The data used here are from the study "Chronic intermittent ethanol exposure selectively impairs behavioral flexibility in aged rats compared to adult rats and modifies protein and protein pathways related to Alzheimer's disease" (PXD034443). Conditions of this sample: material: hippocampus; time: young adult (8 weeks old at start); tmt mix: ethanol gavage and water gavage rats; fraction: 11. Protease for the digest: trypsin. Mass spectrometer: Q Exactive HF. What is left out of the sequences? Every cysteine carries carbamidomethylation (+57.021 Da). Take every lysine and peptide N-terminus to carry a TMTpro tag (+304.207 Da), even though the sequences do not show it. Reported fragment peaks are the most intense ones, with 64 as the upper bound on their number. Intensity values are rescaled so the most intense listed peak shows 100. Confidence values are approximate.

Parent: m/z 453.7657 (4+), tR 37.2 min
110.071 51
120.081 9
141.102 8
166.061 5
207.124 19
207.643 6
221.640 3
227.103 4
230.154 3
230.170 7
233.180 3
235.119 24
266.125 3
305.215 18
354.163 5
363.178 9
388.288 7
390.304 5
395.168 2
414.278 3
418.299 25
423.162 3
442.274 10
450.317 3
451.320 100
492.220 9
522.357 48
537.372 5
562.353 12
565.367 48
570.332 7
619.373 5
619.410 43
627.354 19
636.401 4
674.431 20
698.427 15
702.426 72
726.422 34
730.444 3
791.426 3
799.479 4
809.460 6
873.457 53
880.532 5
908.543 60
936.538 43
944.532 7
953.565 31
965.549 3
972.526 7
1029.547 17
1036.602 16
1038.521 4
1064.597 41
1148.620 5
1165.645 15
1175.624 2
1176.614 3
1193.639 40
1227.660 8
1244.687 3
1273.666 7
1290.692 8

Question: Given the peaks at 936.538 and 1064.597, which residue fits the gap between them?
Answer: The peaks are 128.059 apart, matching glutamine (Q) with residue mass 128.059.

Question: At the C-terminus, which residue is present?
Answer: The residue is lysine (K).

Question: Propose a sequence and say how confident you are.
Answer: LFHPHQEPAK [99%]

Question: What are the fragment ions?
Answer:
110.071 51 H immonium
120.081 9 F immonium
141.102 8 n/a
166.061 5 n/a
207.124 19 int(HP-CO)
207.643 6 n/a
221.640 3 n/a
227.103 4 int(EP)
230.154 3 n/a
230.170 7 n/a
233.180 3 n/a
235.119 24 int(HP)
266.125 3 int(HQ)
305.215 18 tag ion
354.163 5 n/a
363.178 9 int(PHQ)
388.288 7 n/a
390.304 5 a1
395.168 2 int(HQE)
414.278 3 n/a
418.299 25 b1
423.162 3 n/a
442.274 10 n/a
450.317 3 n/a
451.320 100 y1
492.220 9 int(PHQE)
522.357 48 y2
537.372 5 a2
562.353 12 n/a
565.367 48 b2
570.332 7 n/a
619.373 5 n/a
619.410 43 y3
627.354 19 n/a
636.401 4 n/a
674.431 20 a3
698.427 15 n/a
702.426 72 b3
726.422 34 n/a
730.444 3 y4-H2O
791.426 3 n/a
799.479 4 b4
809.460 6 n/a
873.457 53 n/a
880.532 5 n/a
908.543 60 a5
936.538 43 b5
944.532 7 n/a
953.565 31 n/a
965.549 3 n/a
972.526 7 n/a
1029.547 17 n/a
1036.602 16 a6
1038.521 4 n/a
1064.597 41 b6
1148.620 5 n/a
1165.645 15 a7
1175.624 2 b7-H2O
1176.614 3 b7-NH3
1193.639 40 b7
1227.660 8 n/a
1244.687 3 n/a
1273.666 7 b8-NH3
1290.692 8 b8